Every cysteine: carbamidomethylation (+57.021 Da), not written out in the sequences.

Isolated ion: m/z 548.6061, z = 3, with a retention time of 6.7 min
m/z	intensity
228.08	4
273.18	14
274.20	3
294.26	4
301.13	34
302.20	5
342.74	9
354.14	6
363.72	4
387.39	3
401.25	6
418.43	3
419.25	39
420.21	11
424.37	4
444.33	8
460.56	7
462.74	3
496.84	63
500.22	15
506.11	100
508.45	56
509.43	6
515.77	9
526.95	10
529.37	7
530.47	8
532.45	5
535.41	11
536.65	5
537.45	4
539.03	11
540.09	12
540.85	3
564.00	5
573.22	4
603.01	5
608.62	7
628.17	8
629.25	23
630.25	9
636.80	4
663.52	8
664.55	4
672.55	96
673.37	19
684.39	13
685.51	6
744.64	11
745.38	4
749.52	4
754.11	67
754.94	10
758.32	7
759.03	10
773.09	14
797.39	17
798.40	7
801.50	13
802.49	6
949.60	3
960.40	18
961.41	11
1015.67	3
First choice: HYAQEPAYHPFRK - confident, 99%
Modified residues: none
Monoisotopic mass: 1642.8005 Da
Intensity explained: 48%
Backbone bonds with an ion: 9 of 12
Taxon: Trypanosoma brucei
Precursor neutral mass: 1642.796 Da
Marked peaks:
| m/z | ion |
|---|---|
| 273.18 | a2 |
| 301.13 | b2 |
| 342.74 | y5 2+ |
| 354.14 | b3-H2O |
| 363.72 | b6 2+ |
| 424.37 | y6 2+ |
| 500.22 | b4 |
| 508.45 | y8 2+ |
| 529.37 | y4-H2O |
| 629.25 | b5 |
| 630.25 | b5 isotope |
| 636.80 | y10 2+ |
| 663.52 | y11-H2O 2+ |
| 672.55 | y11 2+ |
| 684.39 | y5 |
| 685.51 | y5 isotope |
| 749.52 | b12 2+ |
| 754.11 | y12 2+ |
| 797.39 | b7 |
| 798.40 | b7 isotope |
| 960.40 | b8 |
| 961.41 | b8 isotope |
| 1015.67 | y8 |

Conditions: Species of origin: Trypanosoma brucei brucei TREU927. Reduction (TCEP), alkylation (iodoacetamide), Lys-C and trypsin digestion, Sep-Pak tC18 cleanup; LC-MS/MS on LTQ Orbitrap Elite, 120,000 resolution MS1, ion trap fragmentation. Sample conditions: strain: TREU927; material: affinity-purified mitoribosomal small subunit assembly intermediate. Proteins were subjected to digestion with trypsin. Instrument for these spectra: LTQ Orbitrap Elite. MS2 resolution: low (0.5 m/z tolerance).